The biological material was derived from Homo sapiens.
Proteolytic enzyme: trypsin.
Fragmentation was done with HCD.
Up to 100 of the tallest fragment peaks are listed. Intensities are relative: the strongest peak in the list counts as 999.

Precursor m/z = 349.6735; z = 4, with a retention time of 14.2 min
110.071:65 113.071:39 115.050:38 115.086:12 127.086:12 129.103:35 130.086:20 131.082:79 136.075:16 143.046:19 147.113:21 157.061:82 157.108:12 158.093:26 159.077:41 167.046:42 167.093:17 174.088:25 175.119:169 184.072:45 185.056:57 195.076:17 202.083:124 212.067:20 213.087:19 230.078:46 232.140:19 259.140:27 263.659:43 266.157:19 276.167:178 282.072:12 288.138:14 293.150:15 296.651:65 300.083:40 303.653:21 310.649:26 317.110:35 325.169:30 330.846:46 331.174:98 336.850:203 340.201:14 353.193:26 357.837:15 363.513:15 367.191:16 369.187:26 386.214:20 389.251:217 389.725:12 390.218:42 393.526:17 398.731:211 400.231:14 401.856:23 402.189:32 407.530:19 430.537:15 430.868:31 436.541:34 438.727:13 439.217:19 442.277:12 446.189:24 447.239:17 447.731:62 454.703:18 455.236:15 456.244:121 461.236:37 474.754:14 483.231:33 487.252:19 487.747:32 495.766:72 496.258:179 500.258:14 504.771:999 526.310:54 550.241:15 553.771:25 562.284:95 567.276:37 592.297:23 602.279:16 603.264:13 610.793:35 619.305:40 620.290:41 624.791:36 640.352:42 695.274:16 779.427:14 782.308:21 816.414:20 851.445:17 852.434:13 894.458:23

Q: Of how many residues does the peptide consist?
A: It contains 12 residues.

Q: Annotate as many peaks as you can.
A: y1 (175.119), y2 (276.167), y3 (389.251), y4 (526.310), y4++ (263.659), y5 (640.352), y6++ (398.731), y6+++ (266.157), y7++ (456.244), y8++ (504.771), y8+++ (336.850), y9++ (562.284), y10++ (619.305), b2 (159.077), y1-H2O (157.108), y1-NH3 (158.093), y2-NH3 (259.140), y6-NH3 (779.427), y6-H2O++ (389.725), y6-NH3++ (390.218), y7-NH3 (894.458), y7-H2O++ (447.239), y7-NH3++ (447.731), y8-H2O++ (495.766), y8-NH3++ (496.258), y9-NH3++ (553.771), y10-NH3++ (610.793), b11-H2O++ (602.279), a2 (131.082), int. SN-CO (174.088), int. SN-H2O (184.072), int. SN (202.083), int. DP (213.087), int. ND (230.078), int. SND (317.110), int. PDR (369.187), int. PDRN (483.231), int. PDRNH (620.290), imm. H (110.071)

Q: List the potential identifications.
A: ASNDPDRNHLTR
Match probability: 0.99